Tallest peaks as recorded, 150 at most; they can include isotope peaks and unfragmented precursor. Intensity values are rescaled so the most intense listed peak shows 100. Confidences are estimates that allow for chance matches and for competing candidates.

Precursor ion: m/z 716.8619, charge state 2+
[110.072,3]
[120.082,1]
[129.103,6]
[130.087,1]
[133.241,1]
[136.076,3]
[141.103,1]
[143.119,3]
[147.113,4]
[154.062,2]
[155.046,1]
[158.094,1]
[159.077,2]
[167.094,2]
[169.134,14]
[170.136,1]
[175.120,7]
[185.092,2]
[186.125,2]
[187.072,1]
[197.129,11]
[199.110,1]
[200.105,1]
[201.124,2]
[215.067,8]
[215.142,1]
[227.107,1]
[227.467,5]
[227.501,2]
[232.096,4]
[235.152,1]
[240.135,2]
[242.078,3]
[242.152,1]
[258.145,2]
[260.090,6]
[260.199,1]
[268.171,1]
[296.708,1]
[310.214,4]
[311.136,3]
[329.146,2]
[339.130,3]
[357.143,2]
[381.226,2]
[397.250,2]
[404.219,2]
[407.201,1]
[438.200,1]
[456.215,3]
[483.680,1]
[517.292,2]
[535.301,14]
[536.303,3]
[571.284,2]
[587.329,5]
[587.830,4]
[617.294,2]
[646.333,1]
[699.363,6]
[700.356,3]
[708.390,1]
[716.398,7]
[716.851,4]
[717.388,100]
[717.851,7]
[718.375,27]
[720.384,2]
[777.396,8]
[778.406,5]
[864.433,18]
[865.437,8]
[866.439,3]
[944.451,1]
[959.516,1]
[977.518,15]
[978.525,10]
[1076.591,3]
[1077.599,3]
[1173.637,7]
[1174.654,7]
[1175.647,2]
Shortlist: {"D(cam)SPVLSGGQPGPHK": "50%", "(cam)-DSPVLSGGQPGPHK": "20%"}
Fragment ions (first sequence):
110.072,immonium H
129.103,y1-H2O
130.087,y1-NH3
147.113,y1
169.134,int PV-CO
170.136,int PV-CO M+1
185.092,int SP
197.129,int PV
201.124,int LS
232.096,a2
240.135,int LSG-H2O
242.078,b2-H2O
258.145,int LSG
260.090,b2
310.214,int PVL
329.146,a3
339.130,b3-H2O
357.143,b3
381.226,y3
438.200,b4-H2O
456.215,b4
535.301,y5
536.303,y5 M+1
587.329,y12^2+
587.830,y12^2+ M+1
646.333,y6-NH3
720.384,y7
777.396,y8
778.406,y8 M+1
864.433,y9
865.437,y9 M+1
866.439,y9 M+2
959.516,y10-H2O
977.518,y10
978.525,y10 M+1
1076.591,y11
1077.599,y11 M+1
1173.637,y12

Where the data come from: The protease here was trypsin. Tandem mass spectra were obtained on Q Exactive HF by means of HCD fragmentation.